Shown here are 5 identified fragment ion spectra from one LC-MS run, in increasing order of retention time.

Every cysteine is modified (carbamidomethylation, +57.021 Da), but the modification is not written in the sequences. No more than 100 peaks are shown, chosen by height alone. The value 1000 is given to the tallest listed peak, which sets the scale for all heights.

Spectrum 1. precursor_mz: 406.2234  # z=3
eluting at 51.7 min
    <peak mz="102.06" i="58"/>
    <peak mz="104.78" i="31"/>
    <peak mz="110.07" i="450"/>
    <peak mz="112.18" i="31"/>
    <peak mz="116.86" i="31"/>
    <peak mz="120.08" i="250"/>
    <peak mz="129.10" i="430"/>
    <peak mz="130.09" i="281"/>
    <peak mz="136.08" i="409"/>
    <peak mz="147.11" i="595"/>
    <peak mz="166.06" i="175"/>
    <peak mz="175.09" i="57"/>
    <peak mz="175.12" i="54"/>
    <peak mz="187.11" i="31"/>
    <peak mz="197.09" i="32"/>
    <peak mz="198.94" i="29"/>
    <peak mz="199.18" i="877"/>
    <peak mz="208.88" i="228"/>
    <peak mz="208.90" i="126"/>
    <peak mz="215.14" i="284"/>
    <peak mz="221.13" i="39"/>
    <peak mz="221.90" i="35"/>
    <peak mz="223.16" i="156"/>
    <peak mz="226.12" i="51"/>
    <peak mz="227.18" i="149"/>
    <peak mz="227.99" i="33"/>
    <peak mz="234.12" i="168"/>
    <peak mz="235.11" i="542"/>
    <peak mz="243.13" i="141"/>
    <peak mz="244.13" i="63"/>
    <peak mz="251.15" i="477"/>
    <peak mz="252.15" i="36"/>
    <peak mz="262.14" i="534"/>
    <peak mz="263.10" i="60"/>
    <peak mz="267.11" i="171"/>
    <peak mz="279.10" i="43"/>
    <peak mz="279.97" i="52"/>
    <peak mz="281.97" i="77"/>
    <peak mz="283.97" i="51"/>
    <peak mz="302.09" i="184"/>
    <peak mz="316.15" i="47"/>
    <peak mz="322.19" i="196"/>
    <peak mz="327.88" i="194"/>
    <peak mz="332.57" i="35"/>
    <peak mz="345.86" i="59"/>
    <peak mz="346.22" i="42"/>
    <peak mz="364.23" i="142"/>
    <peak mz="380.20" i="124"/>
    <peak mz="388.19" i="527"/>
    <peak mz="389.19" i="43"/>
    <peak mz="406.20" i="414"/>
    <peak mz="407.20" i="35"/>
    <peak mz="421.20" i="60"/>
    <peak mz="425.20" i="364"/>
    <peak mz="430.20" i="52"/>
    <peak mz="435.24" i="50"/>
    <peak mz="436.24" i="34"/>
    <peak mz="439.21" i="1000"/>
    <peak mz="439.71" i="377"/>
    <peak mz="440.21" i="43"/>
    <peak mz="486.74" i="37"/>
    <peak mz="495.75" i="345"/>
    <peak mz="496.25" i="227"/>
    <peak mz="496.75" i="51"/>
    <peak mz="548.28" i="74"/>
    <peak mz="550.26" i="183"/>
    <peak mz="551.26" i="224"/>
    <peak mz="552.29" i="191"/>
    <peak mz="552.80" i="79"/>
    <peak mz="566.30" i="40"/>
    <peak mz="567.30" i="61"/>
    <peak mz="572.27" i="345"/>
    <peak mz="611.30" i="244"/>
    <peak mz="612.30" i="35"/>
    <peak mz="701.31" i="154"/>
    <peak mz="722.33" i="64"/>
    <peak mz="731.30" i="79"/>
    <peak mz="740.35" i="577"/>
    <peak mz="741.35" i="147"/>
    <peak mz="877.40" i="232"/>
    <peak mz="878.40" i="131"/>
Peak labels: y1 at 147.11, y2 at 262.14, y3 at 425.20, y5 at 611.30, y6 at 740.35, y7 at 877.40, y7^2 at 439.21, y8^2 at 495.75, y9^2 at 552.29, b2 at 227.18, y1-H2O at 129.10, y1-NH3 at 130.09, y2-H2O at 244.13, y7-H2O^2 at 430.20, y8-H2O^2 at 486.74, a2 at 199.18, internal SV at 187.11, internal LH-CO at 223.16, internal LH at 251.15, internal HE at 267.11, internal YD at 279.10, internal ESV at 316.15, internal LLH at 364.23, internal LHE at 380.20, imm(E) at 102.06, imm(H) at 110.07, imm(Y) at 136.08, internal LH+i at 252.15, y7^2+i at 439.71, y7^2+2i at 440.21, y8^2+i at 496.25, y8^2+2i at 496.75, y5+i at 612.30, y6+i at 741.35, y7+i at 878.40
Potential peptides:
- LLLHESVYDK	99%

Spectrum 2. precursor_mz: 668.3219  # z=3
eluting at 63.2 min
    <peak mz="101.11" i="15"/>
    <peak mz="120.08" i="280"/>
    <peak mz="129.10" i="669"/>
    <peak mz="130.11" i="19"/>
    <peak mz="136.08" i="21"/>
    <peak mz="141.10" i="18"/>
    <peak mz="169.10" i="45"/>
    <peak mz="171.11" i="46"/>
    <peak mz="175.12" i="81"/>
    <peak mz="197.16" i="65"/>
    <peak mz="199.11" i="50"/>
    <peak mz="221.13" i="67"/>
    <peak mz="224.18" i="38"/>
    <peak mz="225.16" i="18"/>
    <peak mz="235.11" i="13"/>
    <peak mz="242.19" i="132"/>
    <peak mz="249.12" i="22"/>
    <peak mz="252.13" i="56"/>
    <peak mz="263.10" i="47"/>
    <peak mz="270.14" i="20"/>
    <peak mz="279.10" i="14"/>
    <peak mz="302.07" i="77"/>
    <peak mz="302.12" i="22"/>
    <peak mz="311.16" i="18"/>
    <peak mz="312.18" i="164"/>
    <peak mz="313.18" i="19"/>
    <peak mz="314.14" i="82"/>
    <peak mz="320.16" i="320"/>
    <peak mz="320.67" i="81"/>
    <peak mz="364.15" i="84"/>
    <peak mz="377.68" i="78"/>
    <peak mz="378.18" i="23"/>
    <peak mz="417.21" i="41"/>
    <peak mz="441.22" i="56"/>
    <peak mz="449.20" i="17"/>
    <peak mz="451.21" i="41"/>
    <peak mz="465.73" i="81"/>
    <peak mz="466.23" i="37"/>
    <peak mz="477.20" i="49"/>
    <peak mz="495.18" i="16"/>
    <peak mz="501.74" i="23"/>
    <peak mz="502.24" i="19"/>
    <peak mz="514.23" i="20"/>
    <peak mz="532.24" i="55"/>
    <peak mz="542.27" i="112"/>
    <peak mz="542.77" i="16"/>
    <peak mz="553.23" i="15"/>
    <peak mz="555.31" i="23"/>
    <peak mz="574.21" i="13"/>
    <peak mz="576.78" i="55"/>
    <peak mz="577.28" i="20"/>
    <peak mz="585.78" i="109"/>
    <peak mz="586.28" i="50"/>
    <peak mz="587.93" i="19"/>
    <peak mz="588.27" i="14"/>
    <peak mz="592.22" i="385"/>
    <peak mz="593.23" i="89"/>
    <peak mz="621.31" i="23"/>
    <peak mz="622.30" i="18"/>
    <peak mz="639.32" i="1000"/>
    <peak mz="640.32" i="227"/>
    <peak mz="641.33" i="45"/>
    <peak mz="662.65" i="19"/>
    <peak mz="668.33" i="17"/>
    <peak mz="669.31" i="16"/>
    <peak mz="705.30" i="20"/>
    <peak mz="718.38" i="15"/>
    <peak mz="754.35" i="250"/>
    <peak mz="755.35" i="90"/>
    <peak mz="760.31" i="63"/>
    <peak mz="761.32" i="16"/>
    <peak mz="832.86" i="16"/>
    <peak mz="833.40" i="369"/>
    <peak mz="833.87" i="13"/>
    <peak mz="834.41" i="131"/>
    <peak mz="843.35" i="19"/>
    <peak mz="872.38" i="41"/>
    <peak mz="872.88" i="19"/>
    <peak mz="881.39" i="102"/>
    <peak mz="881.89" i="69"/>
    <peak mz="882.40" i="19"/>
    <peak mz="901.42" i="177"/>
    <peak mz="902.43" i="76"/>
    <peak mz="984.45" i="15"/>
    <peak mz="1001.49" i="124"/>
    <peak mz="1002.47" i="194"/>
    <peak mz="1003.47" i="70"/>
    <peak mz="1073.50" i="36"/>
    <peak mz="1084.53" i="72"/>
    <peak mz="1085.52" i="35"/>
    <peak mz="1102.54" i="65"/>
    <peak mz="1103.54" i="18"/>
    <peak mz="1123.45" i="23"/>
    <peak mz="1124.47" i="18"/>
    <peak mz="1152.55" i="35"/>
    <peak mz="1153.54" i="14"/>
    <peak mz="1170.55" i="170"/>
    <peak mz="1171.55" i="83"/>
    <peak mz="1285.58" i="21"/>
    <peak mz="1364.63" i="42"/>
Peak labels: y1 at 175.12, y2 at 312.18, y3 at 441.22, y4 at 542.27, y5 at 639.32, y5^2 at 320.16, y6 at 754.35, y6^2 at 377.68, y7 at 901.42, y7^2 at 451.21, y8 at 1002.47, y8^2 at 501.74, y9 at 1073.50, y10 at 1170.55, y10^2 at 585.78, y11 at 1285.58, y14^2 at 832.86, y15^2 at 881.39, y15^3 at 587.93, b2 at 242.19, b5 at 555.31, b6 at 718.38, b7 at 833.40, b7^2 at 417.21, b8^2 at 465.73, b9 at 1001.49, b10 at 1102.54, b12 at 1364.63, y5-H2O at 621.31, y5-NH3 at 622.30, y5-H2O^2 at 311.16, y10-H2O at 1152.55, y10-H2O^2 at 576.78, y15-H2O^2 at 872.38, b2-H2O at 224.18, b2-NH3 at 225.16, b10-H2O at 1084.53, a1 at 101.11, precursor-NH3^3 at 662.65, internal PA-CO at 141.10, internal PA at 169.10, internal PT-CO at 171.11, internal PT at 199.11, internal TF-CO at 221.13, internal FD-CO at 235.11, internal TF at 249.12, internal PAT-H2O at 252.13, internal FD at 263.10, internal PAT at 270.14, internal DY at 279.10, internal PTD at 314.14, internal TFD at 364.15, internal PTDY at 477.20, internal TDYD at 495.18, internal PATFD at 532.24, internal PTDYD at 592.22, imm(F) at 120.08, imm(Y) at 136.08, y2+i at 313.18, y5^2+i at 320.67, y6^2+i at 378.18, b8^2+i at 466.23, y8^2+i at 502.24, y10-H2O^2+i at 577.28, y10^2+i at 586.28, y15^3+i at 588.27, internal PTDYD+i at 593.23, y5+i at 640.32, y5+2i at 641.33, y6+i at 755.35, b7+i at 834.41, y15-H2O^2+i at 872.88, y15^2+i at 881.89, y15^2+2i at 882.40, y7+i at 902.43, y8+i at 1003.47, b10+i at 1103.54, y10-H2O+i at 1153.54, y10+i at 1171.55
Potential peptides:
- KLPTDYDPATFDPTEHR	99%

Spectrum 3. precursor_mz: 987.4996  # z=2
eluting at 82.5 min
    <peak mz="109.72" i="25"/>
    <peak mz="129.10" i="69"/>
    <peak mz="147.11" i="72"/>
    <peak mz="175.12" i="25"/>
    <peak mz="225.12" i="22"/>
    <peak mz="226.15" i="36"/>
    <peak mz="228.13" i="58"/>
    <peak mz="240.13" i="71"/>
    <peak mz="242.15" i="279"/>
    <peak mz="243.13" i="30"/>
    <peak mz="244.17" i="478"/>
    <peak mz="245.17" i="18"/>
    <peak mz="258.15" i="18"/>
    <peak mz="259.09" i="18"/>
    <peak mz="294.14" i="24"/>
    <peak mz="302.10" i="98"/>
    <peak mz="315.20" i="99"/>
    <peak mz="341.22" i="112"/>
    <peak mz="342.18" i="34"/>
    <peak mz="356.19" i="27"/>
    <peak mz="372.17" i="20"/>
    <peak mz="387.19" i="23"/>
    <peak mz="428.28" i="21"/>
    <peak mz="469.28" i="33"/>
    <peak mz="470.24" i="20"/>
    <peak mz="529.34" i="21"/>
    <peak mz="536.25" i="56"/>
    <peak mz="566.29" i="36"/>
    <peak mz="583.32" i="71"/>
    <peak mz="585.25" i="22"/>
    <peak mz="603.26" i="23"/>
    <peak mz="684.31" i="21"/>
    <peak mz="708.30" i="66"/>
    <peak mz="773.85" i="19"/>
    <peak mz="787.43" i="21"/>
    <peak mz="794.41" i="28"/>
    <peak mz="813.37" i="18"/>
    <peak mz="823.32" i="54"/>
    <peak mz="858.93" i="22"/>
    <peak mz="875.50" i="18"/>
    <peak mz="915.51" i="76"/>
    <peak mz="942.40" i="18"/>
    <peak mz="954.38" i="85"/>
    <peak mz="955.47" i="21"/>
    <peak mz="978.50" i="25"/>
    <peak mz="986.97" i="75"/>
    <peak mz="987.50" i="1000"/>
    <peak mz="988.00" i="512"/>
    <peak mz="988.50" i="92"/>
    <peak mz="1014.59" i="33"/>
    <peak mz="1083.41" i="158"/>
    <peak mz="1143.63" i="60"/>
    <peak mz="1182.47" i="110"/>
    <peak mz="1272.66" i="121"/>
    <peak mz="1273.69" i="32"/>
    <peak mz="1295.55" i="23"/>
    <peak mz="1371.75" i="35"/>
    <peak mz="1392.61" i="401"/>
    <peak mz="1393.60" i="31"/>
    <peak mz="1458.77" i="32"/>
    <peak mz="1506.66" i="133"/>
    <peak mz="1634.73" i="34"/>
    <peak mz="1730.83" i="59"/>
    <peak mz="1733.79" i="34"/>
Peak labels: y1 at 147.11, y2 at 244.17, y3 at 315.20, y4 at 428.28, y5 at 529.34, y7 at 787.43, y8 at 915.51, y9 at 1014.59, y10 at 1143.63, y11 at 1272.66, y12 at 1371.75, y13 at 1458.77, y14^2 at 794.41, y15^2 at 858.93, b3 at 258.15, b4 at 387.19, b6 at 603.26, b14^2 at 773.85, b16 at 1730.83, y1-H2O at 129.10, y2-H2O at 226.15, b3-H2O at 240.13, b6-H2O at 585.25, b7-H2O at 684.31, b8-H2O at 813.37, b9-H2O at 942.40, precursor-H2O^2 at 978.50, precursor^2 at 987.50, y2+i at 245.17, precursor^2+i at 988.00, precursor^2+2i at 988.50
Potential peptides:
- GSLEESVEEVKEETLAPK	99%
Another precursor seems to contribute: IQVQNPIVEMDGDEMTR, charge 2, m/z 987.96; its peaks: y1 at 175.12, b2 at 242.15, b3 at 341.22, b4 at 469.28, y4 at 536.25, b5 at 583.32, y6 at 708.30, y9 at 1083.41, y10 at 1182.47, y11 at 1295.55, y12 at 1392.61, y13 at 1506.66, y15 at 1733.79

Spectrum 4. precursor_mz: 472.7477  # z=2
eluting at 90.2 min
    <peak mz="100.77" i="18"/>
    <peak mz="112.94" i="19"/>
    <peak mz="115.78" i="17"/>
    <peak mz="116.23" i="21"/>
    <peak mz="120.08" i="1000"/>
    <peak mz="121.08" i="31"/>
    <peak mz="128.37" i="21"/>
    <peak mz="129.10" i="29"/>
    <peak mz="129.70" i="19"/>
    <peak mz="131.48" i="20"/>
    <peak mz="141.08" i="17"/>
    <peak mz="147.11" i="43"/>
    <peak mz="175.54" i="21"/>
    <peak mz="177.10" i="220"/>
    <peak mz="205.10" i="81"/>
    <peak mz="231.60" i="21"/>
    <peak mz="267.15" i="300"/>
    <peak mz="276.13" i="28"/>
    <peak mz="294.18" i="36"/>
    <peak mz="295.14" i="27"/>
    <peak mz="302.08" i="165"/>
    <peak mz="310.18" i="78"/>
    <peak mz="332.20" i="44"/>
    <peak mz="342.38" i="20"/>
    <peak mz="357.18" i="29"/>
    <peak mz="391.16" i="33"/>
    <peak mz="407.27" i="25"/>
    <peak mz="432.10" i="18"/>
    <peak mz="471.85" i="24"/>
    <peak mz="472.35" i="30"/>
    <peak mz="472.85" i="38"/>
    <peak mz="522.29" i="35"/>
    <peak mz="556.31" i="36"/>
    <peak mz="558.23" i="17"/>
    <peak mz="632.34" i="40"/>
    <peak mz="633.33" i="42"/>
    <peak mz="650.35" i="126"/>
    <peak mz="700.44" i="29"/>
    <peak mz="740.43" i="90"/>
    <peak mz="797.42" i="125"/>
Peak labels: y1 at 147.11, y2 at 294.18, y3 at 407.27, y4 at 522.29, y5 at 650.35, y6 at 797.42, b2 at 295.14, y1-H2O at 129.10, y5-H2O at 632.34, y5-NH3 at 633.33, a2 at 267.15, internal FQ at 276.13, internal QDL at 357.18, internal FQD at 391.16, imm(F) at 120.08, imm(F)+i at 121.08
Potential peptides:
- FFQDLFK	99%

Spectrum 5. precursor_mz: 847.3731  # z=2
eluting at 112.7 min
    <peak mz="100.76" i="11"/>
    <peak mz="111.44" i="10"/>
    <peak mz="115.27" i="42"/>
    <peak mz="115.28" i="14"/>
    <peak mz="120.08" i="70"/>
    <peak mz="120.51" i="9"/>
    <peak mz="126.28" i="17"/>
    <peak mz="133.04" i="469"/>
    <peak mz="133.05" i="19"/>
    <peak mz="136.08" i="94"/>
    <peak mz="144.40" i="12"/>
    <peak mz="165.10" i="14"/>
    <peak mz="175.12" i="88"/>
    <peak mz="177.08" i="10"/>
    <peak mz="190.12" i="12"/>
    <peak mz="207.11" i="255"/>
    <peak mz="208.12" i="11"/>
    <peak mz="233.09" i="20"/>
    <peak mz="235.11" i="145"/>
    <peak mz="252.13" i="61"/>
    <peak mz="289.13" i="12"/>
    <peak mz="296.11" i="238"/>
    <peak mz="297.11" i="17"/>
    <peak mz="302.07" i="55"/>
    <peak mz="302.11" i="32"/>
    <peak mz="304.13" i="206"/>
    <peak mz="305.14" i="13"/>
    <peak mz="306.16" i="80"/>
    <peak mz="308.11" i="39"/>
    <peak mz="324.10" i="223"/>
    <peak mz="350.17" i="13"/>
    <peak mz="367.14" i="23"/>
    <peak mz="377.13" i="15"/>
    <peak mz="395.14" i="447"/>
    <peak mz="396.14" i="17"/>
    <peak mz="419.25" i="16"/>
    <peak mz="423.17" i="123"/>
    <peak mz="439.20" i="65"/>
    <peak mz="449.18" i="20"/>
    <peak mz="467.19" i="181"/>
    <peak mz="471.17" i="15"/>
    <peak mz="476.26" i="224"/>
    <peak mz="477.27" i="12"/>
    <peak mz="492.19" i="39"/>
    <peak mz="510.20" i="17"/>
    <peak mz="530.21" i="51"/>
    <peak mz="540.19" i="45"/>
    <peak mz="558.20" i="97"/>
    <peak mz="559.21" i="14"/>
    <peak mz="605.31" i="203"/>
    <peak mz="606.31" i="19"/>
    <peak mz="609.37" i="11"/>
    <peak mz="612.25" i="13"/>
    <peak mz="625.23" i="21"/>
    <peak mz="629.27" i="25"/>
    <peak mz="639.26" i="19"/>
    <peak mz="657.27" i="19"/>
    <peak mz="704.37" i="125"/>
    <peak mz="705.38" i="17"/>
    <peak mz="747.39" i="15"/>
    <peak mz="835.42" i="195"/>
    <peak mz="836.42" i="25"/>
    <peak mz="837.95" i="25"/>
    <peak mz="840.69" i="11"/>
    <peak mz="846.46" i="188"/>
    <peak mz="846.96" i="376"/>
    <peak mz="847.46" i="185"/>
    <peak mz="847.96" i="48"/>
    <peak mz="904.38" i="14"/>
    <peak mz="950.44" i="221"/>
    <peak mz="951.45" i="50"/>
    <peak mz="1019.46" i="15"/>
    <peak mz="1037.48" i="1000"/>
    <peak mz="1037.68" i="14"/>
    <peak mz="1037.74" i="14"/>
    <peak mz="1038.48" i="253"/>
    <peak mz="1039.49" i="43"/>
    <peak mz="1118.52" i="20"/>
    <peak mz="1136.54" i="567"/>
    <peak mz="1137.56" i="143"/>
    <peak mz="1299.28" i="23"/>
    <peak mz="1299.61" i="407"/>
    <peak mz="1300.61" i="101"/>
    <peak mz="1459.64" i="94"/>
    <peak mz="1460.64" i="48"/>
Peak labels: y1 at 175.12, y2 at 306.16, y3 at 419.25, y4 at 476.26, y5 at 605.31, y6 at 704.37, y7 at 835.42, y8 at 950.44, y9 at 1037.48, y10 at 1136.54, y11 at 1299.61, y12 at 1459.64, b2 at 235.11, b3 at 395.14, b4 at 558.20, b5 at 657.27, y9-H2O at 1019.46, b3-H2O at 377.13, b4-H2O at 540.19, b5-H2O at 639.26, a2 at 207.11, a3 at 367.14, a4 at 530.21, a5 at 629.27, internal CY-CO at 296.11, internal FC at 308.11, internal CY at 324.10, internal YVS at 350.17, internal CYV at 423.17, internal FCY at 471.17, internal CYVS at 510.20, imm(F) at 120.08, imm(C(cam)) at 133.04, imm(Y) at 136.08, a2+i at 208.12, internal CY-CO+i at 297.11, b3+i at 396.14, y4+i at 477.27, y5+i at 606.31, y6+i at 705.38, y7+i at 836.42, y8+i at 951.45, y9+i at 1038.48, y9+2i at 1039.49, y10+i at 1137.56, y11+i at 1300.61, y12+i at 1460.64
Potential peptides:
- SFCYVSDMVEGLMR	99%

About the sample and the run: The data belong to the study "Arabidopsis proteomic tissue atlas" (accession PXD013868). Organism of origin: Arabidopsis thaliana. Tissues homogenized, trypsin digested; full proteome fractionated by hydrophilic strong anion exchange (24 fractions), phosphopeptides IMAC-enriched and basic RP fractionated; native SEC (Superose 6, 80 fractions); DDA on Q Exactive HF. Conditions of this sample: strain: Columbia-0; genotype: wild type. Digested with trypsin. Acquired on Q Exactive HF with HCD.